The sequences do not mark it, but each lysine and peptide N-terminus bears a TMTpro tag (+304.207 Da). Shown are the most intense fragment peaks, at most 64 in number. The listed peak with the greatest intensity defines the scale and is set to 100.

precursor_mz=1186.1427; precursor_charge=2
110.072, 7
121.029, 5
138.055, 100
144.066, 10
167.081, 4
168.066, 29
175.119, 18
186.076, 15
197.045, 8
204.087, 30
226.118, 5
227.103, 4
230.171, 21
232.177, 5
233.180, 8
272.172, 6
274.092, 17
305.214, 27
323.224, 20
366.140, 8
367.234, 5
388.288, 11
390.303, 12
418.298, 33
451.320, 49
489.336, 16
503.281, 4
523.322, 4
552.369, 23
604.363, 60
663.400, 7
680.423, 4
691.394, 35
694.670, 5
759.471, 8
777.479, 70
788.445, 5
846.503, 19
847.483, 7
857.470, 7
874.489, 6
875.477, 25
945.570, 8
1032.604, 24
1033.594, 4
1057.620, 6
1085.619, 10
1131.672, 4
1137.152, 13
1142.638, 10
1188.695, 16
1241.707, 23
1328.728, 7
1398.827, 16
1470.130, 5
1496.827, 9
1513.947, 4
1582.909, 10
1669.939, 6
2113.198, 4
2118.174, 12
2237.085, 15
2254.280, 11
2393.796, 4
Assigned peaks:
mz,ion
226.12,int. PQ
305.21,intact tag
367.23,int. PLGV
390.30,a1
418.30,b1
451.32,y1
489.34,b2
552.37,y2
604.36,b3
663.40,y3-NH3
680.42,y3
691.39,b4
759.47,y4-H2O
777.48,y4
788.45,b5
846.50,y5-H3PO4
847.48,a6
857.47,b6-H2O
875.48,b6
945.57,y6-H3PO4
1032.60,y7-H3PO4
1057.62,a8
1085.62,b8
1131.67,y8-H3PO4
1137.15,precursor-H3PO4++
1142.64,b9
1188.70,y9-H3PO4
1241.71,b10
1328.73,b11
1398.83,y11-H3PO4
1582.91,y13-H3PO4
1669.94,y14-H3PO4
Potential peptides:
1. LADSPSPLGVSVS(ph)PQTK (prob. 99%)
Formula: C89[13C]14H174N21[15N]4O35P; Calculated monoisotopic mass: 2370.2693 Da; Share of listed intensity explained: 58%; From protein: Nascent polypeptide-associated complex subunit alpha, muscle-specific form (NACA, E9PAV3)

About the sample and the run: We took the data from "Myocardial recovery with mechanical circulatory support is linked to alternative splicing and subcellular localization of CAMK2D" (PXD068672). The sample derives from Homo sapiens. SP3 digestion with Lys-C/trypsin, serial TiO2 then Fe-NTA phosphopeptide enrichment, TMTpro labelling, high-pH reversed-phase fractionation into 12 fractions, nanoLC C18 on Q Exactive HF-X, MS2 by HCD. Proteins were proteolysed with trypsin. Recorded on Q Exactive HF-X. Charge deconvolution was applied to those fragments whose charge was readable.